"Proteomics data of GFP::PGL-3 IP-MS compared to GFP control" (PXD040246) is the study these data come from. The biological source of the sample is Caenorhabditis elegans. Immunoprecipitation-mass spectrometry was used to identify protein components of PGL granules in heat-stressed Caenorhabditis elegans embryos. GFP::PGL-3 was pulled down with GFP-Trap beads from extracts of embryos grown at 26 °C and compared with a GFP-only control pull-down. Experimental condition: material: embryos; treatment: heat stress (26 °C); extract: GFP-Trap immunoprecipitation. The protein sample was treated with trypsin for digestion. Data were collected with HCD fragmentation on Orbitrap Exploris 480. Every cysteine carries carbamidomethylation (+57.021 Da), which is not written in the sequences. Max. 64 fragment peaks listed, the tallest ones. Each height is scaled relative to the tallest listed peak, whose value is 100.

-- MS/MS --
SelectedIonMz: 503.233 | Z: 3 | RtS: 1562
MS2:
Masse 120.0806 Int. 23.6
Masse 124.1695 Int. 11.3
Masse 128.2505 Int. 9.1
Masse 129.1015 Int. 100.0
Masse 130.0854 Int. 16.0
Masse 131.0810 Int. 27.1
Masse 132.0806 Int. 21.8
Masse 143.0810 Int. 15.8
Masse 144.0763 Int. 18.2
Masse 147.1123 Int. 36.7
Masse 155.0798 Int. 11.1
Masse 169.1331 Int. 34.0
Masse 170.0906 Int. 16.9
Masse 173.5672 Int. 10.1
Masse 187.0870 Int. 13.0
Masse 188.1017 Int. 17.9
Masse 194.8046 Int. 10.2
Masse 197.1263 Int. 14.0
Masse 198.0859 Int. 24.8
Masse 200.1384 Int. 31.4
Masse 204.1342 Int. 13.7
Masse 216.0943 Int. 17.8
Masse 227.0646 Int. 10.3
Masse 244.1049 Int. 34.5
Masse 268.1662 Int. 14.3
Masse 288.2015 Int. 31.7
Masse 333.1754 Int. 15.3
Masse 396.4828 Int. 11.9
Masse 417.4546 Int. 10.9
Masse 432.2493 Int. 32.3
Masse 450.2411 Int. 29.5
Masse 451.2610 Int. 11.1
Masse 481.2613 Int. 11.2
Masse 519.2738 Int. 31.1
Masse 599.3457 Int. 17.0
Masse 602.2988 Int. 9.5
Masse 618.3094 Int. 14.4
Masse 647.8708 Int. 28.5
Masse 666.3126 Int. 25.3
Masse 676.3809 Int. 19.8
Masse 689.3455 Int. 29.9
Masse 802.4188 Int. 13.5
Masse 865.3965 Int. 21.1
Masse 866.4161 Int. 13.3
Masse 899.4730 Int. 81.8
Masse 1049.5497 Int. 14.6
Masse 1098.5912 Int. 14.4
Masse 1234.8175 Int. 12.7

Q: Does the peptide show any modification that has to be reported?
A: Yes, the following: oxidation on M9.

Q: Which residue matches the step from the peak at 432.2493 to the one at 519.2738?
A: Peak-to-peak difference 87.0245; matches serine (S), residue mass 87.0320.

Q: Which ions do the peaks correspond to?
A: y1-18 at 129.1015, y1-17 at 130.0854, y1 at 147.1123, b2 at 244.1049, y3 at 333.1754, y4 at 432.2493, y5 at 519.2738, y6 at 666.3126, y8 at 865.3965

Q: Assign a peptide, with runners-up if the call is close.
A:
#1 GWDQGVAQM(+15.99)SVGEK: 99%

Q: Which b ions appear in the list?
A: b2.

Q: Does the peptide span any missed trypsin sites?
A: It has none.

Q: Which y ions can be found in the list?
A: y1, y3, y4, y5, y6 and y8.

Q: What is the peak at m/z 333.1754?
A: Peak m/z 333.1754 -> y3: the last 3 residues (GEK), charge 1+.